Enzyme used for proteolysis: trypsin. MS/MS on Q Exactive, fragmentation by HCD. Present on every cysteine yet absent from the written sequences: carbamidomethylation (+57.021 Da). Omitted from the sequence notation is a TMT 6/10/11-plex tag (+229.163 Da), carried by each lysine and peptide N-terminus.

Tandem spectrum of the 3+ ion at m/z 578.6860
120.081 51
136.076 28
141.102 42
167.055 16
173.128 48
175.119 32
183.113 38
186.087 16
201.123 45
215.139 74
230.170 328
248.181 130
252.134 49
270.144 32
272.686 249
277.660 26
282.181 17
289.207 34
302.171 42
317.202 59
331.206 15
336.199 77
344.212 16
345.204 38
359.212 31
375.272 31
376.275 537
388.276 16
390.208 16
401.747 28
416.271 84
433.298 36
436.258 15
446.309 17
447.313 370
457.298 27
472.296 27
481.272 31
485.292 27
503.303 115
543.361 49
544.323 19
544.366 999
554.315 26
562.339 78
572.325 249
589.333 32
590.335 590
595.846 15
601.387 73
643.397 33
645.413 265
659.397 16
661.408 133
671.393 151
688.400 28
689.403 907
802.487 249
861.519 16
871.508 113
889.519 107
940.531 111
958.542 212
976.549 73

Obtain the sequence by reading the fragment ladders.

The uncharged mass of the precursor at m/z 578.6860 (3+) is 1733.036 Da.

y ladder (C-terminus first), start = water + proton (19.018):
y1 376.275: +357.257 = K(+229.16)
y2 447.313: +71.038 = A
y3 544.366: +97.053 = P
y4 645.413: +101.047 = T
Interval from the last y ion to the full peptide (MH+): 1088.63 = residues left unassigned

b-ion ladder, read starting at the N-terminus, from a single proton (1.007):
b1 317.202: +316.195 = S with the terminal +229.16
b2 416.271: +99.069 = V
b3 503.303: +87.032 = S
b4 590.335: +87.032 = S
b5 689.403: +99.068 = V
b6 802.487: +113.084 = L/I
b7 889.519: +87.032 = S
b8 976.549: +87.030 = S

The complement of y 645.413 lies 113.09 from b 976.549: L/I

The peptide assignment is SVSSVLSSLTPAK, for which the calculated mass is 1733.034 Da. Caveat: nothing in these steps tells L from I.

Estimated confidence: 99%
Assignments: 376.275: y(1), 447.313: y(2), 544.366: y(3), 272.686: y(3)++, 645.413: y(4), 317.202: b(1), 416.271: b(2), 503.303: b(3), 590.335: b(4), 689.403: b(5), 802.487: b(6), 889.519: b(7), 976.549: b(8), 485.292: b(3)-H2O, 572.325: b(4)-H2O, 671.393: b(5)-H2O, 871.508: b(7)-H2O, 958.542: b(8)-H2O, 289.207: a(1), 388.276: a(2), 562.339: a(4), 661.408: a(5), 861.519: a(7), 173.128: internal LS-CO, 183.113: internal LS-H2O, 201.123: internal LS, 215.139: internal LT, 252.134: internal TPA-H2O, 270.144: internal TPA, 302.171: internal SLT, 230.170: whole tag